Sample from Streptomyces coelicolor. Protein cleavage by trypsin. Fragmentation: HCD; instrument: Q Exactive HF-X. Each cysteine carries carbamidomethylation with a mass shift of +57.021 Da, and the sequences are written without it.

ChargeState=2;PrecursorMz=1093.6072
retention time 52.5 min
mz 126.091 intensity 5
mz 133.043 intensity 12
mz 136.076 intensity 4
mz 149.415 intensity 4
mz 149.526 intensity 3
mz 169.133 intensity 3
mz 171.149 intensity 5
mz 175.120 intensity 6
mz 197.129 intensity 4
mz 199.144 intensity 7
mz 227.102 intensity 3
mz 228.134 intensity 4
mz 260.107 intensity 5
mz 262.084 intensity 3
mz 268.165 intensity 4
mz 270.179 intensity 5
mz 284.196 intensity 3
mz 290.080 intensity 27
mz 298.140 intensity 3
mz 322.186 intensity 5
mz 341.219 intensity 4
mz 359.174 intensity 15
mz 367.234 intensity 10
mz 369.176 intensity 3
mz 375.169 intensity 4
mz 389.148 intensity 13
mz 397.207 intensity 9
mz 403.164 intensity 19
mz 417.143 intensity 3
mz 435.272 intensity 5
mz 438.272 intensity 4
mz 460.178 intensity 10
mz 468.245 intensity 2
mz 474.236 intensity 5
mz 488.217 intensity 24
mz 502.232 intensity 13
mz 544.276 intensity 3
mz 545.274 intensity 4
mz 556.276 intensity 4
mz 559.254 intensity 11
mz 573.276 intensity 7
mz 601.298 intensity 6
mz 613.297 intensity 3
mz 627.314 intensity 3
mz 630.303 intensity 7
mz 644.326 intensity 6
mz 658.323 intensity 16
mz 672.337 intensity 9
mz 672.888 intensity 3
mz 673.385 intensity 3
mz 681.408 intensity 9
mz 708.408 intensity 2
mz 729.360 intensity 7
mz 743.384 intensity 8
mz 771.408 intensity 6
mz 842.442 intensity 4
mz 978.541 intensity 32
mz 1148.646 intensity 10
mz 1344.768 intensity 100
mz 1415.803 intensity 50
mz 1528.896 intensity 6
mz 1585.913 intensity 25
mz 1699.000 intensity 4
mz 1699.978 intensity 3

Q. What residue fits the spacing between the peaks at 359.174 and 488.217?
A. gap=129.043; residue=glutamate (E); residue mass=129.043

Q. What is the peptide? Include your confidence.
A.
- VVCEIGIAPVK[Acetyl]PAEFVIFR - confident, 99%

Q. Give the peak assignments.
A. 126.091 [Imm-K(ac)-NH3], 133.043 [Imm-C(cam)], 169.133 [PV-CO internal], 171.149 [a2], 175.120 [y1], 197.129 [PV internal], 199.144 [b2], 260.107 [VC internal], 262.084 [CE-CO internal], 268.165 [K[Acetyl]P internal], 270.179 [VK[Acetyl] internal], 284.196 [IGI internal], 290.080 [CE internal], 298.140 [PAE internal], 322.186 [y2], 359.174 [b3], 367.234 [PVK[Acetyl] internal], 389.148 [VCE internal], 403.164 [CEI internal], 435.272 [y3], 438.272 [APVK[Acetyl] internal], 468.245 [K[Acetyl]PAE internal], 488.217 [b4], 502.232 [VCEI internal], 544.276 [PAEFV internal], 601.298 [b5], 658.323 [b6], 672.888 [y11++], 673.385 [y11++ isotope], 681.408 [y5], 708.408 [y12++], 771.408 [b7], 842.442 [b8], 978.541 [y8], 1148.646 [y9], 1344.768 [y11], 1415.803 [y12], 1528.896 [y13], 1585.913 [y14], 1699.000 [y15]